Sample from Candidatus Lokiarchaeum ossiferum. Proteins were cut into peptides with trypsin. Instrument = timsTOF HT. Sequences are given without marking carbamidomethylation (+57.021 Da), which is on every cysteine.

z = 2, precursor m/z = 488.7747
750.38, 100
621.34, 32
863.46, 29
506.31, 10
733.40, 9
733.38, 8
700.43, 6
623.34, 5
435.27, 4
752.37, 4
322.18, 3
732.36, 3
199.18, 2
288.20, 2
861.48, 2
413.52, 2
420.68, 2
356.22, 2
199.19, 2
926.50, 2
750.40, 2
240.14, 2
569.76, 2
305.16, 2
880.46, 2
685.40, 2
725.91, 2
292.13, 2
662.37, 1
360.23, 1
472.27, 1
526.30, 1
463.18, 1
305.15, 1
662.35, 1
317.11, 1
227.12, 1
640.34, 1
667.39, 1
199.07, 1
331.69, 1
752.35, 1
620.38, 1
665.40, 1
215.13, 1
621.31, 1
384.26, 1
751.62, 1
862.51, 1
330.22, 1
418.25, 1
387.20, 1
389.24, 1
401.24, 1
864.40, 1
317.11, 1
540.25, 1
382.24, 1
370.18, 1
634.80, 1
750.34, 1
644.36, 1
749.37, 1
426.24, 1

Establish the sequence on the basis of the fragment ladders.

In neutral form, the 2+ precursor at m/z 488.7747 has a mass of 975.535 Da.

y ladder, read from the C-terminal end, beginning with water plus a proton (19.018):
y2 322.18: +303.16 = tentatively F + R, order unknown
y3 435.27: +113.09 = L/I
y4 506.31: +71.04 = A
y5 621.34: +115.03 = D
y6 750.38: +129.04 = E
y7 863.46: +113.08 = L/I
Between the last y ion and the whole peptide (MH+): 113.08 = L/I

Together the steps give LLEDAL[303.16 Da], with each open stretch written as its mass. L = Leu or Ile.

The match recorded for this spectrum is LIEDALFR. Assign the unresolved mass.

303.16 = FR (calculated 303.170)
Total: 975.539 Da calculated, 975.535 Da from the precursor.

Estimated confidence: firm, 99%
Marked peaks: 199.18 a2 | 305.16 y2-NH3 | 322.18 y2 | 356.22 b3 | 418.25 y3-NH3 | 435.27 y3 | 506.31 y4 | 621.34 y5 | 732.36 y6-H2O | 750.38 y6 | 863.46 y7